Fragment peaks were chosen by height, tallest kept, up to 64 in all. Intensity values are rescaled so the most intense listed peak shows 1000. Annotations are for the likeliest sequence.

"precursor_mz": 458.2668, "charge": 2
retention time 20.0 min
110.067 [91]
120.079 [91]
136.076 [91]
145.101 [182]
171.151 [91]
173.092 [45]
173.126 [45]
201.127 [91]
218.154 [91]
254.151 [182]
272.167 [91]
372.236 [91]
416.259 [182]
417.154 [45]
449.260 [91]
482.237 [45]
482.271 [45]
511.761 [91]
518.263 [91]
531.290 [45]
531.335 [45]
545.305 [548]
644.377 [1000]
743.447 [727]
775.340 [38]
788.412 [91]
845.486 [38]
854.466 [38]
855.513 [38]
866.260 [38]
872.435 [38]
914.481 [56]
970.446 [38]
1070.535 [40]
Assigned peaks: y3 +QIR at 416.259 | y4 +E at 545.305 | y5 +V at 644.377 | y6 +V at 743.447 | b2 +AT at 173.092 | b3-H2O at 254.151 | parent-H2O++ at 449.260
Peptide candidates:
1. ATVVEQIR	99%
Modifications: none | Molecular formula: C39H70N12O13 | Monoisotopic mass: 914.5185 Da | Mass error: +0.6 ppm | Intensity explained: 60% | Backbone bonds with an ion: 4 of 7 | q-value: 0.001 | Source protein: 1-aminocyclopropane-1-carboxylate oxidase homolog 4-like (LOC101488870, A0A3Q7K748) | Position in protein: 76-83 | Order not fixed by the main ion series: A1-T2, Q6-R8

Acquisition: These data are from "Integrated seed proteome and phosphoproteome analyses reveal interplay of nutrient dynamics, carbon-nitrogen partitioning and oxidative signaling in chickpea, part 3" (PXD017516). The analysed material came from Cicer arietinum. The proteins had been digested by trypsin. Acquisition was done on TripleTOF 6600.